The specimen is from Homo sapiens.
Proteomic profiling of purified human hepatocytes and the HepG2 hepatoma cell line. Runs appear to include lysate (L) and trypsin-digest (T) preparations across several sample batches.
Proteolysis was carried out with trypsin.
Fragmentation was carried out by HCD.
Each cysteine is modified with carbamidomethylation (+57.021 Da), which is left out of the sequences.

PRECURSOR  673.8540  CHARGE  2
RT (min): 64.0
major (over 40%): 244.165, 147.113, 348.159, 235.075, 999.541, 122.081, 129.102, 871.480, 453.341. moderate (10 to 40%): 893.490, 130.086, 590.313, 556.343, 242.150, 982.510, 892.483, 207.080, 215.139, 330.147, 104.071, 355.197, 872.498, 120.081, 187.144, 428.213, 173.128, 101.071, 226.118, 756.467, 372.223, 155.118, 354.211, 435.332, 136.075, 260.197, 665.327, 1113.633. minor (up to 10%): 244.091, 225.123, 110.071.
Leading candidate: M[+15.9949]SIQDSLALQPK - 99%
Theoretical neutral mass: 1345.6912 Da
Precursor error: +1.7 ppm
Bonds covered: 8 of 11
Protein's organism: Homo sapiens
Precursor neutral mass: 1345.693 Da
Peak labels: 147.113 (y1), 244.165 (y2), 372.223 (y3), 556.343 (y5), 756.467 (y7), 871.480 (y8), 999.541 (y9), 235.075 (b2), 348.159 (b3), 129.102 (y1-H2O), 130.086 (y1-NH3), 354.211 (y3-H2O), 355.197 (y3-NH3), 982.510 (y9-NH3), 330.147 (b3-H2O), 207.080 (a2), 665.327 (parent-NH3^2), 226.118 (QP internal), 242.150 (IQ internal), 244.091 (QD internal), 101.071 (immonium Q)